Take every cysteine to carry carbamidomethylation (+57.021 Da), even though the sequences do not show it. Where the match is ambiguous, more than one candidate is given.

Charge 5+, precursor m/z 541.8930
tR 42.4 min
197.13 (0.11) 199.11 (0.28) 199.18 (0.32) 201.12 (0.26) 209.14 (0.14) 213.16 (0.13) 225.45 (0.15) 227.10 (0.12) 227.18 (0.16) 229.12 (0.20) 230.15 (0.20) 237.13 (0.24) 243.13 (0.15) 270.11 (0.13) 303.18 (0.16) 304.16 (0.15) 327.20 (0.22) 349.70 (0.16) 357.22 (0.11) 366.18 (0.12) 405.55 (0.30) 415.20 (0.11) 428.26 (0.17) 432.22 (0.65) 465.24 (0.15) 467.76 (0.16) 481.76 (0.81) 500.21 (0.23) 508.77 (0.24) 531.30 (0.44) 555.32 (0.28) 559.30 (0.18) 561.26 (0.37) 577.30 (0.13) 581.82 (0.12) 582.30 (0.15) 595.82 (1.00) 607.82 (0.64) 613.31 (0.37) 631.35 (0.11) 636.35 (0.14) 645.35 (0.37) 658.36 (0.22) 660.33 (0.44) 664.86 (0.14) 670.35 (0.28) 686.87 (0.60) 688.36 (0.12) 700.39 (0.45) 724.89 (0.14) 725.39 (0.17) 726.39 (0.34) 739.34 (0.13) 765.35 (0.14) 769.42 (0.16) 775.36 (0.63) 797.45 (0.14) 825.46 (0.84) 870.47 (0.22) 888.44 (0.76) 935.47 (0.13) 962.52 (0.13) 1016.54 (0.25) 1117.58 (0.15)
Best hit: GGGRGDLIVHVEVTTPTKLDVEQER (99%)
Modifications: none; Formula: C115H193N35O40; Monoisotopic mass: 2704.4144 Da; Matched intensity: 73%; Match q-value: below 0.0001; Protein: Chaperone protein DnaJ (dnaJ, A0ABY6I510); Species: Streptomyces peucetius; Order not shown by the fragments: G1-L7, E24-R25
Matched peaks:
304.16 → y2
432.22 → y3
561.26 → y4
660.33 → y5
775.36 → y6
888.44 → y7
1016.54 → y8
508.77 → y8++
1117.58 → y9
559.30 → y9++
607.82 → y10++
405.55 → y10+++
613.31 → b7
726.39 → b8
825.46 → b9
962.52 → b10
481.76 → b10++
531.30 → b11++
595.82 → b12++
645.35 → b13++
415.20 → y3-NH3
636.35 → b13-H2O++
686.87 → b14-H2O++
199.11 → int TP
199.18 → int LI-CO
201.12 → int VT
209.14 → int VH-CO
213.16 → int IV
227.18 → int LI
229.12 → int DL
230.15 → int TK
237.13 → int VH
327.20 → int PTK
366.18 → int HVE
465.24 → int VHVE
555.32 → int PTKLD

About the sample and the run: Species: Streptomyces peucetius subsp. caesius. The digest was prepared with trypsin. Fragmentation was carried out by HCD, with Q Exactive HF as the instrument.